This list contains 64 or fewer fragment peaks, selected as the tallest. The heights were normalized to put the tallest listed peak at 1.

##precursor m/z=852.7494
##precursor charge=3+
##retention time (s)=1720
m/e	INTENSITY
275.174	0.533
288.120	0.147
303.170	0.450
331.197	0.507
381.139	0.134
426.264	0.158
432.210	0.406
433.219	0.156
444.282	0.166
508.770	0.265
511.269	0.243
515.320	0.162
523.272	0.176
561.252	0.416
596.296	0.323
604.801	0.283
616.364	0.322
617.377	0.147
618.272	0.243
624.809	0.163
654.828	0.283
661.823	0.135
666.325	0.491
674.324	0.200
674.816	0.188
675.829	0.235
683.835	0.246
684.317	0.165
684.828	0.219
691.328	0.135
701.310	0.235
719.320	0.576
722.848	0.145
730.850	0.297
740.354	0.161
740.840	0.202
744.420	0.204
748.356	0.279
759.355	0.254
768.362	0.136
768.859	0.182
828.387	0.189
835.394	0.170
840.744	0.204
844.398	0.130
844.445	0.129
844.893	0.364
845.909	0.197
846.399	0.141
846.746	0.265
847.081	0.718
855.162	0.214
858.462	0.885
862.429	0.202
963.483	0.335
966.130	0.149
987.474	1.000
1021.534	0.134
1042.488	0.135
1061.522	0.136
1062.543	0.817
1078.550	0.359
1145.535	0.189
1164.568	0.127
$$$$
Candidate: LDNYKLDTVEGTEGYNQTALSPK, almost certain
Molecular formula: C111H174N28O41 | Monoisotopic mass: 2555.2391 Da | Mass error: -5.0 ppm
Annotated peaks: int EGT 288.12, y3+ 331.20, y4-H2O+ 426.26, y4+ 444.28, y9++ 511.27, y5+ 515.32, b10++ 596.30, y6+ 616.36, b11++ 624.81, y12++ 654.83, b12-H2O++ 666.33, y13-H2O++ 674.32, y13-NH3++ 674.82, b13-H2O++ 730.85, y7+ 744.42, b14-H2O++ 759.36, b14++ 768.36, b14++ isotope 768.86, precursor-H2O+++ 846.75, precursor-NH3+++ 847.08, y8+ 858.46, b7+ 862.43, b8+ 963.48, y9+ 1021.53, y10-NH3+ 1061.52, b9+ 1062.54, y10+ 1078.55, y21++ 1164.57

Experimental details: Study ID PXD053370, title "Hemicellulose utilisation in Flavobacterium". Sample: Flavobacterium sp. F52. Experimental condition: strain: DSM2064 (UW101); material: whole cells; medium: minimal A medium with xyloglucan. Cleaved with trypsin. Acquisition was done on Orbitrap Fusion.